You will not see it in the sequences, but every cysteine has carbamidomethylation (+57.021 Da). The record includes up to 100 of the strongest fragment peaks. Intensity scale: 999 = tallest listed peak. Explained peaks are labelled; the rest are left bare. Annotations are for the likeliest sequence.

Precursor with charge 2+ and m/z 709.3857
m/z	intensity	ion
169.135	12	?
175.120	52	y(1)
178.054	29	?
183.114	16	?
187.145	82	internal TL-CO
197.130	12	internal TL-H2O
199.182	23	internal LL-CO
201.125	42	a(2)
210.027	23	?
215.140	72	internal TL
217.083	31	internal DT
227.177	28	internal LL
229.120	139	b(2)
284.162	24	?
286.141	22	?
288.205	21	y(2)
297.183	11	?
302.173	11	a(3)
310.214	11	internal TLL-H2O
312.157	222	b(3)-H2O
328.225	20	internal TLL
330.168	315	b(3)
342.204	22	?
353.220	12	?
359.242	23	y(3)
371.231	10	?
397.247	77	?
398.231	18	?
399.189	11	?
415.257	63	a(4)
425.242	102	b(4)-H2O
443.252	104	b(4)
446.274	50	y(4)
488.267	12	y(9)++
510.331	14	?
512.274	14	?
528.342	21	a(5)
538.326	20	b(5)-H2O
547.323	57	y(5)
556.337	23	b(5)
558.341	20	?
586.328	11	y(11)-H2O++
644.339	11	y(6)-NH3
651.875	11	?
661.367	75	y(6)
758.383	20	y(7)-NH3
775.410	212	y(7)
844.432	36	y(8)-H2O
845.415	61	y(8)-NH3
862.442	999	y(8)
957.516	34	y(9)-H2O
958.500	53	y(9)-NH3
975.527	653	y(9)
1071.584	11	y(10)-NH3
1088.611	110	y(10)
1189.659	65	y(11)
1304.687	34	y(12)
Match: LDTLLSNNTSALR, firm, 99%
Mods: none
Theoretical neutral mass: 1416.7573 Da
Error: -0.3 ppm
Intensity explained: 92%
Cleavages seen: 12 of 12
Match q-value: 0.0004
From protein: PEGA domain-containing protein (KsCSTR_00820, Q1PV60)
Location: 95-107
Species: Kuenenia stuttgartiensis
Precursor neutral mass: 1416.757 Da
Residues the ladder does not order: none

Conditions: The sample material stems from Candidatus Kuenenia stuttgartensis. Sample conditions: run type: fraction series; strain: CSTR1; material: cell extract; extract: size exclusion fraction F18 (0.5 mL); fraction: F18. Enzyme used for proteolysis: trypsin. How were the spectra acquired? On Orbitrap Fusion, using HCD.